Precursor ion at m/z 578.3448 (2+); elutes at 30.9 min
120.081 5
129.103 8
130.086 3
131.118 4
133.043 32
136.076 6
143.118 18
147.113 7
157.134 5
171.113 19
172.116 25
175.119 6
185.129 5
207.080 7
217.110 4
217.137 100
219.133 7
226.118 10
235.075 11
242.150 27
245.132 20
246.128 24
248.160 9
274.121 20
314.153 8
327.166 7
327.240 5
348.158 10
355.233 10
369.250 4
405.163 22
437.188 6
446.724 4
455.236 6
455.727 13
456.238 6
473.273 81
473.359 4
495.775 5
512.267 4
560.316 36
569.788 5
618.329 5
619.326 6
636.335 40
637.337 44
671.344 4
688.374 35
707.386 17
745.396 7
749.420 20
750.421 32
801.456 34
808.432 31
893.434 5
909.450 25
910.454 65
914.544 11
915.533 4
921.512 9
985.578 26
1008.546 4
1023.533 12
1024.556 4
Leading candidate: AVALLQGQSIR (prob. 99%)
Formula: C50H90N16O15
Mass error: -1.8 ppm
Cleavages seen: 6 of 10
Neutral mass: 1154.675 Da
Peak annotations: a2 143.12; b2 171.11; y1 175.12; b3 242.15; a4 327.24; b4 355.23; y5 560.32; y6-NH3 671.34; y6 688.37; y7 801.46; y8 914.54; y9 985.58
Probably mixed in: MLC[+57.0215]IYPQTK, charge 2, m/z 577.29; its peaks: y1 147.11; b2 245.13; y2 248.16; b3 405.16; y4 473.27; y5 636.34; y6 749.42; y7 909.45

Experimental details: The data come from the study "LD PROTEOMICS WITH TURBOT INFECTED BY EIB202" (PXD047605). The origin of the sample is Scophthalmus maximus. The peptides result from digestion with trypsin. Spectra were recorded on Q Exactive HF using HCD fragmentation.